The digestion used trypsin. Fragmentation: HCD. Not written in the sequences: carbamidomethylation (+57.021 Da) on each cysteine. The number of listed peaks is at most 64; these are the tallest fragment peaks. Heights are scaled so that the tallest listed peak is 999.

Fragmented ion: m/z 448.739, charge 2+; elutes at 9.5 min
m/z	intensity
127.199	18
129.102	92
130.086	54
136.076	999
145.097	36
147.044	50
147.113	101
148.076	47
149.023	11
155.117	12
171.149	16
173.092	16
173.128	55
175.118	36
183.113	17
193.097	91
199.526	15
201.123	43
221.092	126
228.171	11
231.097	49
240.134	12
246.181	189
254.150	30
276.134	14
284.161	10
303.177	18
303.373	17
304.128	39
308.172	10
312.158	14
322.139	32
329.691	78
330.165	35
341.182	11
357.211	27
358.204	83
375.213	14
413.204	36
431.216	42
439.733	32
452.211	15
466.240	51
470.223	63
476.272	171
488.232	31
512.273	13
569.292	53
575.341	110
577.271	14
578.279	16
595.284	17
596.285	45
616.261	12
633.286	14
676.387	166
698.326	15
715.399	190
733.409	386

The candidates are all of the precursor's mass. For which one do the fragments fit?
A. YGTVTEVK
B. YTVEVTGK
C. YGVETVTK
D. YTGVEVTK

Option A, YGTVTEVK. b and y ions matched to peaks: 8 for A, 2 for B, 4 for C and 5 for D.

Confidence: 99%
What each peak is:
147.113  y1 +K
246.181  y2 +V
476.272  y4 +TE
575.341  y5 +V
676.387  y6 +T
733.409  y7 +G
221.092  b2 +YG
322.139  b3 +T
129.102  y1-H2O
130.086  y1-NH3
228.171  y2-H2O
357.211  y3-H2O
329.691  y6-H2O++
715.399  y7-H2O
358.204  y7-H2O++
304.128  b3-H2O
633.286  b6-H2O
193.097  a2
439.733  parent-H2O++
173.128  TV-CO internal
183.113  TV-H2O internal
201.123  TV internal
231.097  TE internal
312.158  VTE-H2O internal
330.165  VTE internal
431.216  TVTE internal
136.076  imm(Y)